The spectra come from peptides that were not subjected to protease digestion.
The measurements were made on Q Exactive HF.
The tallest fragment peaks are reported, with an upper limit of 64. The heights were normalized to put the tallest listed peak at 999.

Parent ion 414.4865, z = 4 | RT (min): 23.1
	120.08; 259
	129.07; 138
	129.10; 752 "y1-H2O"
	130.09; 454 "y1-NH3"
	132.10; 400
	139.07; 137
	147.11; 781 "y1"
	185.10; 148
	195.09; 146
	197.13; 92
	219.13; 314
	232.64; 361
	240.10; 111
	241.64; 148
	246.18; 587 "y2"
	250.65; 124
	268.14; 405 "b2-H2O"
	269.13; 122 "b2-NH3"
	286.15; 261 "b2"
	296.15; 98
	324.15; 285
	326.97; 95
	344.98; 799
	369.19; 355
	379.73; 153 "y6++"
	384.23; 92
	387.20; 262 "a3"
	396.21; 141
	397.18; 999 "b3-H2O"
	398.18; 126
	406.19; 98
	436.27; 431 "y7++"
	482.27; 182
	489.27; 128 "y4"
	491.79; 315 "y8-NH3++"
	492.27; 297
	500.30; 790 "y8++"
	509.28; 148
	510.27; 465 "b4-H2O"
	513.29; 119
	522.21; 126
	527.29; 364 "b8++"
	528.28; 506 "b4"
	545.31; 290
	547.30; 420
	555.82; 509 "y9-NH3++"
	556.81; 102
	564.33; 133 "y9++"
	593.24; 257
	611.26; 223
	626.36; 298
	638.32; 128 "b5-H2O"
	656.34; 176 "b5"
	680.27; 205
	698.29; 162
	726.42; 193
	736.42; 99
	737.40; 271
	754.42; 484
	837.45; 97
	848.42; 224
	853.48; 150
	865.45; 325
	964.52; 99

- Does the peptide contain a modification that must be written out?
  No reportable modification.

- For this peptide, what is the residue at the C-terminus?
  Lysine [K].

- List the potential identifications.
  1. ERELQQIRINEVK (prob. 99%)